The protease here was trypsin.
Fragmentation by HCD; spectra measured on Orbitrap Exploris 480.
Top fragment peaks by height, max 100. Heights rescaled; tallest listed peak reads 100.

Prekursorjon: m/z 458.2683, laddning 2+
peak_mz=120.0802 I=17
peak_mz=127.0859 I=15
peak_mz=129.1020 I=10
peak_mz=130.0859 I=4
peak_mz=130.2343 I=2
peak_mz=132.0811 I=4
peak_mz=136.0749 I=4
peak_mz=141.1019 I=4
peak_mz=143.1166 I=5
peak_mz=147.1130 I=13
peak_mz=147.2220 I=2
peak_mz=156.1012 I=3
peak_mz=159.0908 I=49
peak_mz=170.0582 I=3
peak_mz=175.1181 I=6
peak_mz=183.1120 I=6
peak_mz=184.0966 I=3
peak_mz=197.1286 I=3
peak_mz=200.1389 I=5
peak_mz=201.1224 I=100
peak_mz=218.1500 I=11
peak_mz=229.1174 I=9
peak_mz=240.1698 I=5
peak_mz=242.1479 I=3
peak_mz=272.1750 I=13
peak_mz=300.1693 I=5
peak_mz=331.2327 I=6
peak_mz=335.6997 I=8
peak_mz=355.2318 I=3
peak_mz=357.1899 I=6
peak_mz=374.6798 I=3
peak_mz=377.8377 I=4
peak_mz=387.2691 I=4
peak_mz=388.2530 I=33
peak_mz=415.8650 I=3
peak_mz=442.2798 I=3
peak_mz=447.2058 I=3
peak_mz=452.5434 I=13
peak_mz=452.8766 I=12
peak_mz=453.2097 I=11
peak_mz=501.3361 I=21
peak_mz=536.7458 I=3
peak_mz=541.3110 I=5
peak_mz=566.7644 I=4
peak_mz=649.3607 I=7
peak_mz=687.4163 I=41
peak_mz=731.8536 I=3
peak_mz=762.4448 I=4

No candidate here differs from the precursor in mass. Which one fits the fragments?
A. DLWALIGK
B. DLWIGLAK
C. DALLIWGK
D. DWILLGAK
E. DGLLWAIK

B, DLWIGLAK. How many b and y ions does each candidate match? 4 for A, 7 for B, 1 for C, 4 for D and 2 for E.

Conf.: 99%
Annotated peaks:
y1 147.1130
y2 218.1500
y3 331.2327
y4 388.2530
y5 501.3361
y6 687.4163
b2 229.1174
y1-H2O 129.1020
y1-NH3 130.0859
y2-H2O 200.1389
y6-NH3 2+ 335.6997
a2 201.1224
int(GLA) 242.1479
int(LW-CO) 272.1750
int(LW) 300.1693
int(IGLA) 355.2318
int(WIG) 357.1899
imm W 159.0908